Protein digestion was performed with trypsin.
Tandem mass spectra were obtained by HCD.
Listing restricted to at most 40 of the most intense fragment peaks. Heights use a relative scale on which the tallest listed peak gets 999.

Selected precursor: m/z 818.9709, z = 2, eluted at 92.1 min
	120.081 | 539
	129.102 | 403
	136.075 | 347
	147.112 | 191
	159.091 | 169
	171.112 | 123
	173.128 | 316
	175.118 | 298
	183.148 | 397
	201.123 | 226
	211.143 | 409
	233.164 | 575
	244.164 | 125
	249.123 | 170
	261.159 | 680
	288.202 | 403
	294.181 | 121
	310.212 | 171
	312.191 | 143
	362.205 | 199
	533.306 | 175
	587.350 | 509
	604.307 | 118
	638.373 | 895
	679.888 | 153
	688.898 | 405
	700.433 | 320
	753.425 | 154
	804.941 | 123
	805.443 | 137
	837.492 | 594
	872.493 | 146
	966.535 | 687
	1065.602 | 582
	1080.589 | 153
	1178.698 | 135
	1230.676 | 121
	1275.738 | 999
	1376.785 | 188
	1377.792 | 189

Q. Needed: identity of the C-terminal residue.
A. Arginine (R)

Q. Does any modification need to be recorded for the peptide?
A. Yes, modified as follows: deamidation on Q12.

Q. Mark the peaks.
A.
175.118 y1 +R
288.202 y2 +I
587.350 y5 +GLQ[Deamidated]
700.433 y6 +L
837.492 y7 +H
966.535 y8 +E
1065.602 y9 +V
533.306 y9^2
1275.738 y11 +PI
638.373 y11^2
1376.785 y12 +T
688.898 y12^2
261.159 b2 +IF
362.205 b3 +T
679.888 y12-H2O^2
753.425 y13-H2O^2
233.164 a2
171.112 internal LG
183.148 internal PI-CO
211.143 internal PI
249.123 internal FT
294.181 internal TPI-H2O
310.212 internal PIV
312.191 internal TPI
120.081 imm F
1377.792 y12 isotope

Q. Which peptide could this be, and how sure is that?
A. {"IFTPIVEHLGLQ[Deamidated]IR": 0.99}

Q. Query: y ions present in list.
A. y1, y2, y5, y6, y7, y8, y9, y11 and y12.